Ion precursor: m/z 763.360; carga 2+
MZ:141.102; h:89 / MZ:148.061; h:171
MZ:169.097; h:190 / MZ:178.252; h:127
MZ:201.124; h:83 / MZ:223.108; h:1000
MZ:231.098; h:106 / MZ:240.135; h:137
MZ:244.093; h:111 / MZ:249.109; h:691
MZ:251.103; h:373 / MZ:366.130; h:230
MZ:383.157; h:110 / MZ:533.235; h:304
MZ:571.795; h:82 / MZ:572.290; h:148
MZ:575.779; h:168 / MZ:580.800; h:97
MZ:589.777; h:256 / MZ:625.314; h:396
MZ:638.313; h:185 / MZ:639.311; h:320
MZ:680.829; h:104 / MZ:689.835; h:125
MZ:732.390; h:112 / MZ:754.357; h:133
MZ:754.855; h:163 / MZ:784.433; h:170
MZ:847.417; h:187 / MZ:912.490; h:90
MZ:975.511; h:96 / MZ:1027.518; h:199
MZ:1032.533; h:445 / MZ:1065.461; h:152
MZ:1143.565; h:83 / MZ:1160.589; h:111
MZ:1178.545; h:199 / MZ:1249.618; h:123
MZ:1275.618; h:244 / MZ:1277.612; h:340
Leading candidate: SYDQGKDRDLVTE, confident
Calculated monoisotopic mass: 1524.7056 Da | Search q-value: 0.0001 | From protein: Nucleolar GTP-binding protein 2 (GNL2, Q13823) | Position in protein: 173-185 | Neutral mass: 1524.705 Da | Order not shown by the fragments: S1-Y2, R8-D9
Fragment assignments: 148.06 y1 | 201.12 int. VT | 223.11 a2 | 231.10 y2-H2O | 244.09 int. DQ | 249.11 y2 | 251.10 b2 | 366.13 b3 | 533.24 b9++ | 571.80 y10-H2O++ | 572.29 y10-NH3++ | 580.80 y10++ | 589.78 b10++ | 638.31 y11++ | 639.31 b11++ | 680.83 b12-H2O++ | 689.84 b12++ | 732.39 y6 | 754.36 parent-H2O++ | 754.86 parent-H2O++ isotope | 847.42 y7 | 975.51 y8 | 1032.53 y9 | 1065.46 b9 | 1143.57 y10-NH3 | 1160.59 y10 | 1178.55 b10 | 1249.62 a11 | 1275.62 y11 | 1277.61 b11

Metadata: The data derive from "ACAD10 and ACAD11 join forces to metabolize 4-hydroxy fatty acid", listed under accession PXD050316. The specimen is from Homo sapiens. Experimental condition: material: cell lysate affinity pull-down; extract: anti-HA pull-down. The protease here was Glu-C. Peptides were fragmented with HCD and the spectra were recorded on Orbitrap Fusion Lumos.